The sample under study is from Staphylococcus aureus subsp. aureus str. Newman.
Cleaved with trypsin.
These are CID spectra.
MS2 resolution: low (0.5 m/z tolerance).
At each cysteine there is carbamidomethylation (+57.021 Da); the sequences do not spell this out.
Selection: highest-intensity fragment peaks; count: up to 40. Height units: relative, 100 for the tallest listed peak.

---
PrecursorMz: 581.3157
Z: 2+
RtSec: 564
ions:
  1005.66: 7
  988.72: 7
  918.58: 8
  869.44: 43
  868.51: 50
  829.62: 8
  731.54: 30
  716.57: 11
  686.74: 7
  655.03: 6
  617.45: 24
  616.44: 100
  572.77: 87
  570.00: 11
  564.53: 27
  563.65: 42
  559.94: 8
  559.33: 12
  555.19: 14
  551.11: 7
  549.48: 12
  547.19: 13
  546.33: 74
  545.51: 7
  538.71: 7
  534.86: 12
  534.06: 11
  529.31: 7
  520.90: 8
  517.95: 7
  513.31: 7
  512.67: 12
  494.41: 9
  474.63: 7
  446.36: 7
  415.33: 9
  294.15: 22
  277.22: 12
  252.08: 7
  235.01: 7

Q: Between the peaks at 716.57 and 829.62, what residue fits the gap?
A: The residue matching the gap of 113.05 is leucine or isoleucine (L/I), residue mass 113.08.

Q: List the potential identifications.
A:
* HRHDAVLTGR - 99%

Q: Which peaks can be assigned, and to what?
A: 277.22 = b2-NH3 | 294.15 = b2 | 415.33 = b7 2+ | 446.36 = y4 | 494.41 = b9 2+ | 529.31 = b4-NH3 | 545.51 = y5 | 546.33 = b4 | 547.19 = b4 M+1 | 572.77 = parent-H2O 2+ | 616.44 = y6 | 716.57 = b6 | 731.54 = y7 | 829.62 = b7 | 868.51 = y8

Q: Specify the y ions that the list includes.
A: y4, y5, y6, y7 and y8.